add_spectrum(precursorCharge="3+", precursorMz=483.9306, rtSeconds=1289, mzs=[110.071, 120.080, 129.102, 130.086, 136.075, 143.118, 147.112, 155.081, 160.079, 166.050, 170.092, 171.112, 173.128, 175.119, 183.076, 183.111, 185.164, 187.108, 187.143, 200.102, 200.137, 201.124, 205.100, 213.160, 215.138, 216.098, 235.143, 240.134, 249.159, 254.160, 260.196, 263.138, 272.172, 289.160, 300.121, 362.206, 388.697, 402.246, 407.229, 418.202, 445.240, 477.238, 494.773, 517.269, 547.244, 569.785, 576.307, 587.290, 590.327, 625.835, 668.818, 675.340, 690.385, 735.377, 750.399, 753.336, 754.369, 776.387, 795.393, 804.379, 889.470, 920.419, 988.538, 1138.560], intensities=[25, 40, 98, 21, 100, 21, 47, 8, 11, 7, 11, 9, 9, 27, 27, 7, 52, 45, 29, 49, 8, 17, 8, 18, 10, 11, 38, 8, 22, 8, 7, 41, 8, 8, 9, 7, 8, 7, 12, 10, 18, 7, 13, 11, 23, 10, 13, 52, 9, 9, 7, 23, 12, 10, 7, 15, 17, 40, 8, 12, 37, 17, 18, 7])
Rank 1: AQVYILSKEEGGR, 99%
PTMs: none
Mass error: +5.3 ppm
Bond coverage: 8 of 12
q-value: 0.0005
Neutral mass: 1448.770 Da
Cleavage: one end was not made by the enzyme
Order not shown by the fragments: A1-Q2, I5-S7
Identified fragments: y1 = 175.12; y3 = 289.16; y4 = 418.20; y5 = 547.24; y6 = 675.34; y9 = 988.54; y9++ = 494.77; y10++ = 576.31; y11++ = 625.84; b2 = 200.10; b2-NH3 = 183.08; immonium Y = 136.08

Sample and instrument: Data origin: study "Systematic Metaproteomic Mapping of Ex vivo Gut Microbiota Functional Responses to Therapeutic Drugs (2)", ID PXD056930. Experimental condition: organism: human gut metagenome; material: feces (ex vivo cultured gut microbiota). The protein sample was treated with trypsin for digestion. Acquired on Orbitrap Exploris 480 with HCD.